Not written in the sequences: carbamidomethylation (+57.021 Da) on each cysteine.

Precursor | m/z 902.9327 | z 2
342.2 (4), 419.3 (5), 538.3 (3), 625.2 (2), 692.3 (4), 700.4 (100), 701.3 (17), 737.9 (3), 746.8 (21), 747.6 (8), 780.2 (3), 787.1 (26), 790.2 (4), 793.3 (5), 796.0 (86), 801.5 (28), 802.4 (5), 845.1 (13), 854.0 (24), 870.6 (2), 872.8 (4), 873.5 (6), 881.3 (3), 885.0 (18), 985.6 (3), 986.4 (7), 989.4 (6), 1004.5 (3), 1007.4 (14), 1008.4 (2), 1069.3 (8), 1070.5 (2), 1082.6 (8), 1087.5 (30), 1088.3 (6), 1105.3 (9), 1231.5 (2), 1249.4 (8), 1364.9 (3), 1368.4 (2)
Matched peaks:
ion	m/z
y3	419.3
y6	700.4
y7	801.5
y9	985.6
y10	1082.6
y14++	796.0
b9	1004.5
b10	1105.3
y11-H2O	1231.5
y14-H3PO4++	746.8
y14-H2O++	787.1
b5-H2O	538.3
b6-H3PO4	625.2
b8-H3PO4	793.3
b8-H2O	873.5
b9-H2O	986.4
b10-H3PO4	1007.4
b10-H2O	1087.5
p-H3PO4++	854.0
y6 isotope	701.3
b10-H3PO4 isotope	1008.4
b10-H2O isotope	1088.3
Possible sequences:
1. LTPEDS(+79.97)PALTPPSPFR | highly likely
Modified residues: phosphorylation on S6
Chemical formula: C78H122N19O28P
Bonds covered: 6 of 15
Protein: Metabotropic glutamate receptor 1 (Grm1, P97772)
Protein positions: 1142-1157
Organism: Mus musculus
Neutral mass: 1803.851 Da
Residues whose order the peaks leave open: L1-T2, P3-S6, A8-L9, P11-S13, P14-R16

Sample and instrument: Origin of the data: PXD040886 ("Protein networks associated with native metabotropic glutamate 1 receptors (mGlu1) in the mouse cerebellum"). The material is from Mus musculus. The peptides come from proteins digested with trypsin. Recorded with CID fragmentation (instrument: LTQ Orbitrap). MS2 resolution: low (0.5 m/z tolerance).